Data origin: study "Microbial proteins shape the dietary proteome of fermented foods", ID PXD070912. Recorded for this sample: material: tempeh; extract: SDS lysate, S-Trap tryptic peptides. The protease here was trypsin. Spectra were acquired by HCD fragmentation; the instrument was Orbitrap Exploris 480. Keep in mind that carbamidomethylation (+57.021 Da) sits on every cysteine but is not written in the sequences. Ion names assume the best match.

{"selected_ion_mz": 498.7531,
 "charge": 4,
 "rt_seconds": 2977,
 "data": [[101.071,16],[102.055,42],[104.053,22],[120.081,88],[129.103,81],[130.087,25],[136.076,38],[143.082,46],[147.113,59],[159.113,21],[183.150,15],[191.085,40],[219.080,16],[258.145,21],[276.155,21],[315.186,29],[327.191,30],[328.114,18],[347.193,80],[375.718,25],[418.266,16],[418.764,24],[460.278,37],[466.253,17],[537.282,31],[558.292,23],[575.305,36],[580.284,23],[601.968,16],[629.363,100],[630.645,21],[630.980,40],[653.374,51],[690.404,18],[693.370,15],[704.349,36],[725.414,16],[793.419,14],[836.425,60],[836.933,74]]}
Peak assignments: 147.113: y1 +K, 276.155: y2 +E, 347.193: y3 +A, 460.278: y4 +I, 575.305: y5 +D, 704.349: y6 +E, 725.414: b6, 537.282: b9^2+ +SFN, 129.103: y1-18, 130.087: y1-17, 258.145: y2-18, 101.071: immonium Q, 102.055: immonium E, 120.081: immonium F
Peptide candidates: {"KHFLAQSFNTNEDIAEK": "99%"}
Precursor mass error: +4.2 ppm; Share of listed intensity explained: 42%; Cleavages seen: 8 of 16; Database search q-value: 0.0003; Neutral mass: 1990.983 Da; Residues the ladder does not order: K1-Q6, S7-N9, T10-N11